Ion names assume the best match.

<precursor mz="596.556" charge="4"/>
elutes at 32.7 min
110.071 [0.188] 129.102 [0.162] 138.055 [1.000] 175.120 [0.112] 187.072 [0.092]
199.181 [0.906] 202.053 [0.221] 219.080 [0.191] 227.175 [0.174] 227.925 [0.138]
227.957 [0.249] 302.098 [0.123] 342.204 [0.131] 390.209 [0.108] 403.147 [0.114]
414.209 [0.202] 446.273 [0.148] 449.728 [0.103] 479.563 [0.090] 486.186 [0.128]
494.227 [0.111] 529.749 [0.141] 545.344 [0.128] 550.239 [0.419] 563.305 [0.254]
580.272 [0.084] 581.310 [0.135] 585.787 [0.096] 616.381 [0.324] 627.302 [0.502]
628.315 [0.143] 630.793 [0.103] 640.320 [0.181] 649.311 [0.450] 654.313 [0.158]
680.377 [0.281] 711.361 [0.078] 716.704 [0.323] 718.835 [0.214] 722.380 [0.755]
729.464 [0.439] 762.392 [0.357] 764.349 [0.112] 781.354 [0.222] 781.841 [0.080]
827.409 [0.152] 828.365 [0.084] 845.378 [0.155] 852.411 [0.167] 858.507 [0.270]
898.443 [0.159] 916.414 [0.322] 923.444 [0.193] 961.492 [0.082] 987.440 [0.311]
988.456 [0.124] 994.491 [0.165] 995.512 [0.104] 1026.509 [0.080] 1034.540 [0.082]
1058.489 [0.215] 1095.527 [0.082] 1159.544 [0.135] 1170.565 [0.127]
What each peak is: 175.120 (y1), 446.273 (y4), 545.344 (y5), 616.381 (y6), 729.464 (y7), 858.507 (y8), 1034.540 (y19(2+)), 722.380 (y20(3+)), 219.080 (b2), 110.071 (Imm-H)
Proposed sequence: AM[Oxidation]PGAQRYPQTGNHELAVALSR (prob. 90%)
Modified residues: oxidation on M2
Calculated mass: 2382.1863 Da
Share of listed intensity explained: 19%
Neutral mass: 2382.195 Da
Order not shown by the fragments: A1-M2, G4-H14, A19-S21
Further peaks fit a co-eluting peptide: SATHALVM[Oxidation]AQLVC[Carbamidomethyl]SGAR/3 at m/z 596.64, with 390.209 (y4), 550.239 (y5), 581.310 (b6), 649.311 (y6), 680.377 (b7), 762.392 (y7), 827.409 (b8), 898.443 (b9), 961.492 (y9), 1026.509 (b10)

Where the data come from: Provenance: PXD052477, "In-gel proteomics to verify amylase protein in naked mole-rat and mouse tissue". The study covers Mus musculus and Heterocephalus glaber. Sample conditions: extract: in-gel tryptic digest. Proteolysis: trypsin. Instrument: Orbitrap Exploris 480; fragmentation: HCD.